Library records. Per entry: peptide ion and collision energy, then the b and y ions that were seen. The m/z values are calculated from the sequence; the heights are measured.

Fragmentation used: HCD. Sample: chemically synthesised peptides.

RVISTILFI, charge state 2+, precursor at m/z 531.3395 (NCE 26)
(132.102, 84) (y1)
(256.177, 2) (b2)
(279.170, 407) (y2)
(279.174, 407) (b5 2+)
(335.716, 54) (b6 2+)
(369.261, 12) (b3)
(392.254, 140) (y3)
(392.258, 140) (b7 2+)
(456.293, 3) (b4)
(465.792, 23) (b8 2+)
(557.341, 51) (b5)
(670.425, 439) (b6)
(783.509, 999) (b7)
(930.577, 201) (b8)

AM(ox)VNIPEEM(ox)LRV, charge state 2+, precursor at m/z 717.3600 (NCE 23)
(219.080, 152) (b2)
(274.187, 15) (y2)
(318.148, 78) (b3)
(387.271, 10) (y3)
(432.191, 146) (b4)
(445.226, 10) (y7 2+)
(501.768, 5) (y8 2+)
(534.307, 13) (y4)
(545.275, 409) (b5)
(558.790, 2) (y9 2+)
(608.324, 24) (y10 2+)
(642.328, 5) (b6)
(658.820, 20) (b11 2+)
(663.349, 17) (y5)
(681.841, 8) (y11 2+)
(771.371, 3) (b7)
(792.392, 17) (y6)
(889.445, 999) (y7)
(900.413, 4) (b8)
(1002.529, 75) (y8)
(1047.448, 3) (b9)
(1116.572, 129) (y9)
(1160.533, 7) (b10)
(1215.640, 112) (y10)

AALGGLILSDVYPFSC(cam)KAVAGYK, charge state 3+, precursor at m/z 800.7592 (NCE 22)
(143.081, 54) (b2)
(147.113, 23) (y1)
(256.166, 141) (b3)
(313.187, 106) (b4)
(370.208, 132) (b5)
(483.293, 347) (b6)
(596.377, 293) (b7)
(614.313, 107) (y11 2+)
(695.845, 78) (y12 2+)
(709.461, 158) (b8)
(745.379, 112) (y13 2+)
(796.493, 35) (b9)
(802.893, 199) (y14 2+)
(846.409, 624) (y15 2+)
(902.951, 999) (y16 2+)
(959.493, 923) (y17 2+)
(1010.588, 22) (b11)
(1016.035, 173) (y18 2+)
(1017.540, 34) (b20 2+)
(1044.545, 300) (y19 2+)
(1046.051, 59) (b21 2+)
(1073.056, 742) (y20 2+)
(1129.598, 176) (y21 2+)
(1227.619, 53) (y11)

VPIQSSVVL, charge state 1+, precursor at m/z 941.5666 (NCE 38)
(197.128, 999) (b2)
(231.170, 80) (y2)
(310.213, 308) (b3)
(438.271, 547) (b4)
(525.303, 172) (b5)
(612.335, 181) (b6)
(711.404, 60) (b7)
(810.472, 8) (b8)

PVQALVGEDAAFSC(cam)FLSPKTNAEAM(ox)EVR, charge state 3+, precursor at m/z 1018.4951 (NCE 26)
(175.119, 117) (y1)
(197.128, 218) (b2)
(274.187, 87) (y2)
(325.187, 768) (b3)
(396.224, 819) (b4)
(468.216, 76) (y8 2+)
(509.308, 825) (b5)
(608.377, 508) (b6)
(621.302, 68) (y5)
(631.314, 85) (y11 2+)
(665.398, 108) (b7)
(750.345, 67) (y6)
(794.441, 211) (b8)
(821.382, 57) (y7)
(909.468, 105) (b9)
(928.438, 190) (y16 2+)
(935.425, 72) (y8)
(1001.972, 119) (y17 2+)
(1009.506, 178) (b19 2+)
(1037.490, 136) (y18 2+)
(1051.542, 113) (b11)
(1073.009, 233) (y19 2+)
(1130.522, 175) (y20 2+)
(1195.044, 171) (y21 2+)
(1223.554, 999) (y22 2+)
(1252.610, 96) (b24 2+)
(1261.620, 294) (y11)
(1273.089, 574) (y23 2+)
(1329.630, 247) (y24 2+)
(1348.653, 301) (y12)
(1365.149, 181) (y25 2+)
(1429.178, 172) (y26 2+)

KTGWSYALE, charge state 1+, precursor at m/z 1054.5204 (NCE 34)
(148.060, 82) (y1)
(230.150, 142) (b2)
(261.145, 297) (y2)
(287.171, 94) (b3)
(332.182, 72) (y3)
(473.251, 546) (b4)
(495.245, 89) (y4)
(560.283, 440) (b5)
(582.277, 35) (y5)
(723.346, 579) (b6)
(768.356, 33) (y6)
(794.383, 999) (b7)
(825.378, 23) (y7)
(907.467, 698) (b8)
(926.425, 22) (y8)